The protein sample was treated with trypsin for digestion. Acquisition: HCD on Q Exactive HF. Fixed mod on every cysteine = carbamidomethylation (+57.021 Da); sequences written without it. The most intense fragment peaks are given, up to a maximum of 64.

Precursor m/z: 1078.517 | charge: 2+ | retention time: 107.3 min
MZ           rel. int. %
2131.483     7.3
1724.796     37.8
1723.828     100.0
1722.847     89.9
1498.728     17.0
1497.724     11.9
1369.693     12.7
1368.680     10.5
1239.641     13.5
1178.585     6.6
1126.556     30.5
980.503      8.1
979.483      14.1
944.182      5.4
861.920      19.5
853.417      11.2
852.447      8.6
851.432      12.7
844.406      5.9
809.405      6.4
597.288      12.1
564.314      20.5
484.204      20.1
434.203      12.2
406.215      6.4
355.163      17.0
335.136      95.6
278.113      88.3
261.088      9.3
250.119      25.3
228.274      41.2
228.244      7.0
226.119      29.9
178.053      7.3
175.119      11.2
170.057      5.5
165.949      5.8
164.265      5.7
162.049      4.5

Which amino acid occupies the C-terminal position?
R = arginine.

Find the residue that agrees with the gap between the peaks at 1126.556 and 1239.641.
The gap comes to 113.085. The residue that fits is leucine or isoleucine (L/I), residue mass 113.084.

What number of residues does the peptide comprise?
The peptide is 18 residues long.

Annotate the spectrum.
175.12 -> y1 +R | 564.31 -> y4 +LFE | 851.43 -> y7 +TAD | 979.48 -> y8 +Q | 1126.56 -> y9 +F | 1239.64 -> y10 +I | 1368.68 -> y11 +E | 1497.72 -> y12 +E | 1722.85 -> y14 +PQ | 861.92 -> y14^2 | 278.11 -> b2 +NY | 335.14 -> b3 +G | 434.20 -> b4 +V | 853.42 -> y14-NH3^2 | 261.09 -> b2-NH3 | 250.12 -> a2 | 226.12 -> int PQ | 355.16 -> int PQE | 484.20 -> int PQEE | 597.29 -> int PQEEI | 1369.69 -> y11+i | 1498.73 -> y12+i

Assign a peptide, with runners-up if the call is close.
NYGVPQEEIFQTADLFER, high, 99%

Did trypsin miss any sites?
There are none.

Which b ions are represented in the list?
b2, b3 and b4.

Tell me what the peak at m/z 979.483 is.
For m/z 979.483, the assignment is y8: the last 8 residues (QTADLFER), charge 1+.

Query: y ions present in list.
y1, y4, y7, y8, y9, y10, y11, y12 and y14.